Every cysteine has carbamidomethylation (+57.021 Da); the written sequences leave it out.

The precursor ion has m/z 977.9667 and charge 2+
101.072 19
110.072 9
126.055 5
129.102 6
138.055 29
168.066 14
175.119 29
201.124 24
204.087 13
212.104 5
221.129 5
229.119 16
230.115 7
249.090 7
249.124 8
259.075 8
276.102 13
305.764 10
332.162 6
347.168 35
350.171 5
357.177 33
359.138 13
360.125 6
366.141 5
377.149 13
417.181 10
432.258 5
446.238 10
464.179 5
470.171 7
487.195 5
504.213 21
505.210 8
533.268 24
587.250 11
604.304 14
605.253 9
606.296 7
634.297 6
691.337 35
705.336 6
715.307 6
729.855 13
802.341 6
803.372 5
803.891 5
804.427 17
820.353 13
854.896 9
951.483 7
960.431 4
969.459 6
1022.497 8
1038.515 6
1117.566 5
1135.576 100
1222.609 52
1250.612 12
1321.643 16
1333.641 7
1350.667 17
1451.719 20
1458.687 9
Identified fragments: 175.119 y(1), 432.258 y(3), 1022.497 y(8), 1135.576 y(9), 1250.612 y(10), 1321.643 y(11), 1458.687 y(12), 729.855 y(12)²⁺, 249.124 b(2), 350.171 b(3), 634.297 b(5), 705.336 b(6), 820.353 b(7), 1117.566 y(9)-H2O, 332.162 b(3)-H2O, 221.129 a(2), 969.459 prec-NH3²⁺, 110.072 H immonium
Suggested sequence: TFTFHADICTLSEKER
Confidence in the match: high, 99%
Molecular formula: C85H131N23O28S | Calculated monoisotopic mass: 1953.9255 Da | Precursor error: -3.4 ppm | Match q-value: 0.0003 | Taxon: Homo sapiens | Peptide ends: one end was not made by the enzyme

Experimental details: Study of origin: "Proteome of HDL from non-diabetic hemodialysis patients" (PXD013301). The biological material was derived from Homo sapiens. The study characterises the protein composition of HDL particles isolated from plasma of non-diabetic hemodialysis patients and compares it with HDL from healthy potential kidney donors. Label-free quantification identifies HDL proteins that are more or less abundant in hemodialysis patients. Sample details: material: HDL from plasma; clinical group: healthy control (potential kidney donor). Digest: trypsin. Mass spectrometer used: Q Exactive.